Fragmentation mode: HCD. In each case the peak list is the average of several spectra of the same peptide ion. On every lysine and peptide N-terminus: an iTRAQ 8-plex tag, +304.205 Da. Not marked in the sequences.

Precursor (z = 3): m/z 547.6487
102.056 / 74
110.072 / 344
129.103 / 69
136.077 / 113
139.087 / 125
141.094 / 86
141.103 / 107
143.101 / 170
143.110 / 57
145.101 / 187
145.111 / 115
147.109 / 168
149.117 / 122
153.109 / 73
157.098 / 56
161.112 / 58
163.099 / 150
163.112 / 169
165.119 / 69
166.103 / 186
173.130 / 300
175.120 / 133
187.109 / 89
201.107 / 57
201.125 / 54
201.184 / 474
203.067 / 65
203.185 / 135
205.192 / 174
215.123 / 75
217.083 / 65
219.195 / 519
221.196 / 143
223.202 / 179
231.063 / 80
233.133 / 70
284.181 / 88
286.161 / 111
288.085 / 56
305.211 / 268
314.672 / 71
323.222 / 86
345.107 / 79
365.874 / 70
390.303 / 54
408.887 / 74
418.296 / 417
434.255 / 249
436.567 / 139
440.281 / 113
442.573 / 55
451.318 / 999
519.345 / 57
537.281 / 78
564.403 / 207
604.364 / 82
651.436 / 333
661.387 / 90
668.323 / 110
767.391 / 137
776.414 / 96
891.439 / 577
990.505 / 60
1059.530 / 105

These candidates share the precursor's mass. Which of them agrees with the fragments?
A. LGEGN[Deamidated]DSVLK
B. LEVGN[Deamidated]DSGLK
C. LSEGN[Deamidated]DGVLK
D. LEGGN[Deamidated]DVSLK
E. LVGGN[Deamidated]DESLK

The answer is LEGGN[Deamidated]DVSLK, option D.

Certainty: near certain, 99%
Annotated peaks:
m/z 451.318: y1
m/z 564.403: y2
m/z 651.436: y3
m/z 418.296: b1
m/z 604.364: b3
m/z 661.387: b4
m/z 776.414: b5
m/z 891.439: b6
m/z 990.505: b7
m/z 1059.530: b8-H2O
m/z 390.303: a1
m/z 519.345: a2
m/z 288.085: internal GN[Deamidated]D
m/z 345.107: internal GGN[Deamidated]D
m/z 102.056: immonium E
m/z 305.211: tag ion